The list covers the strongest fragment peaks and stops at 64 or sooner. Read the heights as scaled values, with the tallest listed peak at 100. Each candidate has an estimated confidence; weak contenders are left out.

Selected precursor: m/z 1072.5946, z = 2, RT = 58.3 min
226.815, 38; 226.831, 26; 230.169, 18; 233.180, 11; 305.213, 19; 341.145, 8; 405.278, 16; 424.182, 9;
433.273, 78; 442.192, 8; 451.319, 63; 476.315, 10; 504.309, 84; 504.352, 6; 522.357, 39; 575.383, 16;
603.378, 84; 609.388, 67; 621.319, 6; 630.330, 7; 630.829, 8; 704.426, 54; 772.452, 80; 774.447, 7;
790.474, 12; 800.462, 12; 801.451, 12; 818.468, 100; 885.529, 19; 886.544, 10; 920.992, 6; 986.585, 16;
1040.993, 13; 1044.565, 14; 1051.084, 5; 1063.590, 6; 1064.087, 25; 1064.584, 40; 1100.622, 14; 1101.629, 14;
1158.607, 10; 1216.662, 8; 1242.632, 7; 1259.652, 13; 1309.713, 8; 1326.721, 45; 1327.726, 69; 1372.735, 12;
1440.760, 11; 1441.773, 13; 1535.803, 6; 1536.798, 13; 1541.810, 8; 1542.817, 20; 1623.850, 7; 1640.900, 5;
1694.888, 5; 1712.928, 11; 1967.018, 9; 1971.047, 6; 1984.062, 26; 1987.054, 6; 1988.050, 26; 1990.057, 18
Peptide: [TMTpro]-QAVTNPENTIYSAK[TMTpro] (confident, 99%)
PTMs: a TMTpro tag on the N-terminus and a TMTpro tag on K14 | Molecular formula: C82[13C]14H156N20[15N]4O30 | Error: -1.1 ppm | Precursor neutral mass: 2143.175 Da | Order taken from the database: P6-E7
Identified fragments:
226.815, 38 (?); 226.831, 26 (?); 230.169, 18 (?); 233.180, 11 (?); 305.213, 19 (cleaved tag); 341.145, 8 (NPE internal); 405.278, 16 (a1+); 424.182, 9 (?);
433.273, 78 (b1+); 442.192, 8 (TNPE internal); 451.319, 63 (y1+); 476.315, 10 (a2+); 504.309, 84 (b2+); 504.352, 6 (?); 522.357, 39 (y2+); 575.383, 16 (a3+);
603.378, 84 (b3+); 609.388, 67 (y3+); 621.319, 6 (?); 630.330, 7 (?); 630.829, 8 (?); 704.426, 54 (b4+); 772.452, 80 (y4+); 774.447, 7 (?);
790.474, 12 (a5+); 800.462, 12 (b5-H2O+); 801.451, 12 (?); 818.468, 100 (b5+); 885.529, 19 (y5+); 886.544, 10 (?); 920.992, 6 (?); 986.585, 16 (y6+);
1040.993, 13 (?); 1044.565, 14 (b7+); 1051.084, 5 (?); 1063.590, 6 (parent-H2O++); 1064.087, 25 (parent-NH3++); 1064.584, 40 (parent-NH3++ M+1); 1100.622, 14 (y7+); 1101.629, 14 (y7+ M+1);
1158.607, 10 (b8+); 1216.662, 8 (?); 1242.632, 7 (b9-NH3+); 1259.652, 13 (b9+); 1309.713, 8 (?); 1326.721, 45 (y9+); 1327.726, 69 (y9+ M+1); 1372.735, 12 (b10+);
1440.760, 11 (y10+); 1441.773, 13 (y10+ M+1); 1535.803, 6 (b11+); 1536.798, 13 (?); 1541.810, 8 (y11+); 1542.817, 20 (?); 1623.850, 7 (y12-NH3+); 1640.900, 5 (?);
1694.888, 5 (y13-NH3+); 1712.928, 11 (?); 1967.018, 9 (?); 1971.047, 6 (?); 1984.062, 26 (?); 1987.054, 6 (?); 1988.050, 26 (?); 1990.057, 18 (?)

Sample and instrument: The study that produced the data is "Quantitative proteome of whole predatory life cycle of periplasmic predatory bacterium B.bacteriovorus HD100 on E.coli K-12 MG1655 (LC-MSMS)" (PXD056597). The biological material was derived from Bdellovibrio bacteriovorus HD100. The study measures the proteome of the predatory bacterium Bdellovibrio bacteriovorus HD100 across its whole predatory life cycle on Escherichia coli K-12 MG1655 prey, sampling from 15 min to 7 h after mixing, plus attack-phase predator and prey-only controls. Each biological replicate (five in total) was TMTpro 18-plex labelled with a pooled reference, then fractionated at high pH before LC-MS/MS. Recorded for this sample: strain: HD100 and K-12 MG1655; material: cell pellet; genotype: wild type; medium: Ca/HEPES buffer. Proteins were digested with trypsin. The instrument used was Orbitrap Fusion Lumos.